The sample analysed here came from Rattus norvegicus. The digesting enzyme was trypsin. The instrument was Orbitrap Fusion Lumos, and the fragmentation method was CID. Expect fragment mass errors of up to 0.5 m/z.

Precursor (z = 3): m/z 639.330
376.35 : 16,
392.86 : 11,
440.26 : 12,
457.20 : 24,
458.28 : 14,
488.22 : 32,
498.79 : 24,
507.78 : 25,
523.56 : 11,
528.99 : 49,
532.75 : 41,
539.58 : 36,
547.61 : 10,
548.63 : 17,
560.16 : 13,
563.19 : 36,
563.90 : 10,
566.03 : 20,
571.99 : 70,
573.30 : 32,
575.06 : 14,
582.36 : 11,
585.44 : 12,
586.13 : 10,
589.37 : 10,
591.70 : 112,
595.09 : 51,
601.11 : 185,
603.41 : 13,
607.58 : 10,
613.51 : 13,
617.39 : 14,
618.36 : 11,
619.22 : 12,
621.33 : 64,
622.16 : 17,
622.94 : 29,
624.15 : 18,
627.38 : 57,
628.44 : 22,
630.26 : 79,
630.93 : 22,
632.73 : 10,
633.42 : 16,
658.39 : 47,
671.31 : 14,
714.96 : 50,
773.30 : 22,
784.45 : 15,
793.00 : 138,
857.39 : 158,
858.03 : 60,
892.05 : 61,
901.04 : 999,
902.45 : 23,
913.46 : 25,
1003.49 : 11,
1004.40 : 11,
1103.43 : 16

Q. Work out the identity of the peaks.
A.
y4: 488.22
y5 +L: 601.11
y7 +DG: 773.30
y8 +E: 902.45
b6: 913.46
b7^2 +T: 507.78
b12^2: 793.00
b13^2 +E: 857.39
b14^2 +S: 901.04
b7-H2O^2: 498.79
b14-H2O^2: 892.05

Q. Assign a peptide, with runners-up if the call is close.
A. [TMT6plex]-QLAELETEDGLRESP
Chance of being right: 99%
Runners-up: none

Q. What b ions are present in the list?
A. b6, b7, b12, b13 and b14.

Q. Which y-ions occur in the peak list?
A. y4, y5, y7 and y8.

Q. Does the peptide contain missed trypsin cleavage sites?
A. Missed cleavages: 1; C-terminal to R12.

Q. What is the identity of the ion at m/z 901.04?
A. The annotation at m/z 901.04 is b14^2, which stands for the first 14 residues (QLAELETEDGLRES), charge 2+.